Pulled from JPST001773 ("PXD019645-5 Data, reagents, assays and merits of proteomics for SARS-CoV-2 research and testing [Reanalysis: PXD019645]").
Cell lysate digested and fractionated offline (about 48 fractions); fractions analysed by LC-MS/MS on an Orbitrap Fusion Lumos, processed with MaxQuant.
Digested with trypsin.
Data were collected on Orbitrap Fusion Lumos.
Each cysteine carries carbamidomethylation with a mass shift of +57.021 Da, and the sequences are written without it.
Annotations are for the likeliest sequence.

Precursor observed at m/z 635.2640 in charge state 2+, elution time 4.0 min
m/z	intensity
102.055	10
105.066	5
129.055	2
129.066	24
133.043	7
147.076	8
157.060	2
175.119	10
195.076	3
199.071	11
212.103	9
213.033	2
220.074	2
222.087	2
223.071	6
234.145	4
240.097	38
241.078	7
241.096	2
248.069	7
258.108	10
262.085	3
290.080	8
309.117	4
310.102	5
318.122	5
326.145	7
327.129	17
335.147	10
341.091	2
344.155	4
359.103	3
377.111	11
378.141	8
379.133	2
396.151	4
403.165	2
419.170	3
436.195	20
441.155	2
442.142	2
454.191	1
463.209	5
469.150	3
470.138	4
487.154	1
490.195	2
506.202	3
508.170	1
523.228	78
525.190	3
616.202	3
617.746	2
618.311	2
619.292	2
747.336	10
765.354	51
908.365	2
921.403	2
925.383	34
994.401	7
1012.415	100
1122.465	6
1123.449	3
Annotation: 175.12: y1; 335.15: y2; 436.20: y3; 523.23: y4; 765.35: y6; 925.38: y7; 1012.42: y8; 258.11: b2; 318.12: y2-17; 419.17: y3-17; 506.20: y4-17; 747.34: y6-18; 908.37: y7-17; 454.19: y7-18^2; 994.40: y8-18; 1122.47: y9-18; 1123.45: y9-17; 240.10: b2-18; 327.13: b3-18; 487.15: b4-18; 616.20: b5-18; 102.06: a1; 220.07: SC-28 internal; 248.07: SC internal; 262.09: TC internal; 290.08: CE internal; 359.10: SCE-18 internal; 377.11: SCE internal; 403.17: CEL internal; 490.20: SCEL internal; 133.04: Imm-C(cam)
Plausible peptides:
1. EQSCELSTCR - 0.99
Mods: only the fixed ones; Monoisotopic mass: 1268.5125 Da; Error: +0.7 ppm; Intensity explained: 76%; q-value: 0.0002; Precursor neutral mass: 1268.513 Da; Order taken from the database: E1-Q2, E5-L6